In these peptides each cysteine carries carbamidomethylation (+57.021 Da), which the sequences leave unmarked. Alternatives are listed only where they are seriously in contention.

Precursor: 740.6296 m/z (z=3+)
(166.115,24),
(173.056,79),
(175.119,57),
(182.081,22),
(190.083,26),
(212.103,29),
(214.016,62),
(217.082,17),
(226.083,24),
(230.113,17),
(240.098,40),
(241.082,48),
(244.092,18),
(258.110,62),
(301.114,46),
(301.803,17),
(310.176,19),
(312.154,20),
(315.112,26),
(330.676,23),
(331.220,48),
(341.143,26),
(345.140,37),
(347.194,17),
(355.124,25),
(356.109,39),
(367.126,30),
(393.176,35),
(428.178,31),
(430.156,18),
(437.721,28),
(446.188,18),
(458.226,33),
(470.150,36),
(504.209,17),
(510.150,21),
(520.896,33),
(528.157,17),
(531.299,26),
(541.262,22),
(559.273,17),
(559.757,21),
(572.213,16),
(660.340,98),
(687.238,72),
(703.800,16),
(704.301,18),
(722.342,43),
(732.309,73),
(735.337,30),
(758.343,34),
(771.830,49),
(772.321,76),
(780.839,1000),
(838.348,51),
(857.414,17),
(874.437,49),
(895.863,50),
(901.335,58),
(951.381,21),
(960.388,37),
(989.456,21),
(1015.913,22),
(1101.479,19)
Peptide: GDQEDDPGCQEDVDEAERR
Confidence: confident
Modifications: only the fixed ones; Elemental formula: C84H130N28O41S; Calculated mass: 2218.8669 Da; Backbone bonds with an ion: 14 of 18; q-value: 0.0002; Protein: Sodium/potassium/calcium exchanger 1 (Slc24a1, Q91WD8); Protein positions: 701-719; Taxon: Mus musculus; Precursor neutral mass: 2218.867 Da
Annotation: y13++ at 780.839; y5+ at 660.340; b2+ at 173.056; y13-NH3++ at 772.321; y12++ at 732.309; PGCQED internal at 687.238; QE internal at 258.110; y1+ at 175.119; y14++ at 838.348; y15++ at 895.863; y13-H2O++ at 771.830; y7+ at 874.437; y2+ at 331.220; b3+ at 301.114; QE-H2O internal at 240.098; y16++ at 960.388; y6-NH3+ at 758.343; y7++ at 437.721; PGC internal at 315.112; y4+ at 531.299; y2++ at 166.115; y5++ at 330.676; y17-NH3++ at 1015.913; y9++ at 559.757; y8+ at 989.456; y16-H2O++ at 951.381; y9-NH3+ at 1101.479; b4+ at 430.156; DQ internal at 244.092; y11++ isotope at 704.301; b5-NH3+ at 528.157; QE-CO internal at 230.113; y7-NH3+ at 857.414; y11++ at 703.800; PGCQE internal at 572.213

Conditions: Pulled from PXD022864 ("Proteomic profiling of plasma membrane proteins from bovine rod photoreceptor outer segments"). Species in the dataset: Bos taurus and Mus musculus. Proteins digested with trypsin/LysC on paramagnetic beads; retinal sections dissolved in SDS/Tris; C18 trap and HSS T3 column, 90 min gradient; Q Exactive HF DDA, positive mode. Conditions of this sample: material: retina serial section; section number: 4. Digest: trypsin. Tandem mass spectra were obtained on Q Exactive HF by means of HCD fragmentation.